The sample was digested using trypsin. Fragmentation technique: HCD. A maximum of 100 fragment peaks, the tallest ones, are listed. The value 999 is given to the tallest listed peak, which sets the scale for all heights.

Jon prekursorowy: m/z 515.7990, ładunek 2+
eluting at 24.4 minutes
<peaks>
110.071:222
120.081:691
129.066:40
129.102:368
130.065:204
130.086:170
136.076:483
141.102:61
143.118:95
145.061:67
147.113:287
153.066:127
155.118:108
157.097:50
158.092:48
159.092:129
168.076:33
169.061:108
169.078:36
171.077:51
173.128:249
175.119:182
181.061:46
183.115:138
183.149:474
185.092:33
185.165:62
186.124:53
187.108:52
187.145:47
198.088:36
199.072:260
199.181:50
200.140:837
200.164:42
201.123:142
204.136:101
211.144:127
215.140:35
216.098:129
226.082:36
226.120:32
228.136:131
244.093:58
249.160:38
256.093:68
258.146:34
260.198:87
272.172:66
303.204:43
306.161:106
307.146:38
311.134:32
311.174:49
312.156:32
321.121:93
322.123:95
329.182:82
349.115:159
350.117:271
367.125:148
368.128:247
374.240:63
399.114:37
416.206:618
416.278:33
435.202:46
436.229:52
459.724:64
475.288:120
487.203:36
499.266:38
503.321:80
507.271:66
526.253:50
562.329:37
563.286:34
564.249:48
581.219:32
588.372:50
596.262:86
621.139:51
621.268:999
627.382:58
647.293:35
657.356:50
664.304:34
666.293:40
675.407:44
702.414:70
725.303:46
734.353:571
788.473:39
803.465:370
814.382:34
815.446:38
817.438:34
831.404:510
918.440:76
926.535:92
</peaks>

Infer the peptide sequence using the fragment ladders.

Converting the precursor at m/z 515.7990 (2+) to neutral mass gives 1029.583 Da.

y ladder, read from the C-terminal end, beginning with water plus a proton (19.018):
y1 147.113: +128.095 = K
y2 260.198: +113.085 = L/I
y3 374.240: +114.042 = N
y4 475.288: +101.048 = T
y5 588.372: +113.084 = L/I
y6 702.414: +114.042 = N
y7 803.465: +101.051 = T
Between the last y ion and the whole peptide (MH+): 227.13 = perhaps A + R, or L/I + N, or Q + V (order unknown)

The b series goes from the N-terminus, and its starting value is a proton (1.007):
b2 228.136: +227.129 = perhaps A + R, or L/I + N, or Q + V (order unknown)
b3 329.182: +101.046 = T
b(n) 657.356: +328.174 = a gap that this step does not resolve
Taking water and the last b ion from MH+ leaves 355.22 = a gap that this step does not resolve

These steps get as far as <gap 227.129>TNLTNLK, leaving the gaps open. L stands for leucine or isoleucine, which have the same mass.

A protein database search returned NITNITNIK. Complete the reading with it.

227.129 Da is NI, whose residues add up to 227.127.
The whole peptide comes to 1029.582 Da, against 1029.583 measured.

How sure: very strong, 99%
Marked peaks: y1 = 147.113, y2 = 260.198, y3 = 374.240, y4 = 475.288, y5 = 588.372, y6 = 702.414, y7 = 803.465, b2 = 228.136, b3 = 329.182, b6 = 657.356, y1-H2O = 129.102, y1-NH3 = 130.086, b3-H2O = 311.174, b3-NH3 = 312.156, a2 = 200.140